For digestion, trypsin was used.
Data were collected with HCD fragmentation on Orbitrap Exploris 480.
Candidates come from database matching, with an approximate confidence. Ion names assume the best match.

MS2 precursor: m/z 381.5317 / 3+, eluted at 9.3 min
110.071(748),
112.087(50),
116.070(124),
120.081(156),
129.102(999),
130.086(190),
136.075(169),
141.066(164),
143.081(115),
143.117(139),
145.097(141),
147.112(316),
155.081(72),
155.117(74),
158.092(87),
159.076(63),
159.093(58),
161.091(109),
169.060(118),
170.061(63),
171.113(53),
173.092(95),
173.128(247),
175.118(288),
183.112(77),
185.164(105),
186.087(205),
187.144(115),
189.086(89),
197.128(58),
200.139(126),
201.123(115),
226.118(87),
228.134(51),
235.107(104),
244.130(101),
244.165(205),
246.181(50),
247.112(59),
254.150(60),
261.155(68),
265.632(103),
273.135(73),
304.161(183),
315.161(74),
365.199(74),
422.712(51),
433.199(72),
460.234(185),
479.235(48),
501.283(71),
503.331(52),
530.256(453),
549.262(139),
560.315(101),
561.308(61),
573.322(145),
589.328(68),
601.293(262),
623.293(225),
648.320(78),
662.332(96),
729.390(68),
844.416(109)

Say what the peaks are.
112.09 = imm R-NH3, 158.09 = a2, 169.06 = b2-NH3, 175.12 = y1, 186.09 = b2, 265.63 = y4++, 304.16 = y2, 365.20 = y6++, 422.71 = y7++, 433.20 = y3, 530.26 = y4, 601.29 = y5, 729.39 = y6, 844.42 = y7

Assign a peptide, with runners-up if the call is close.
ANIDKAPEER
Probability correct: 99%

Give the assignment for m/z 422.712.
The ion y7++ gives the peak at m/z 422.712; it corresponds to the last 7 residues (DKAPEER), charge 2+.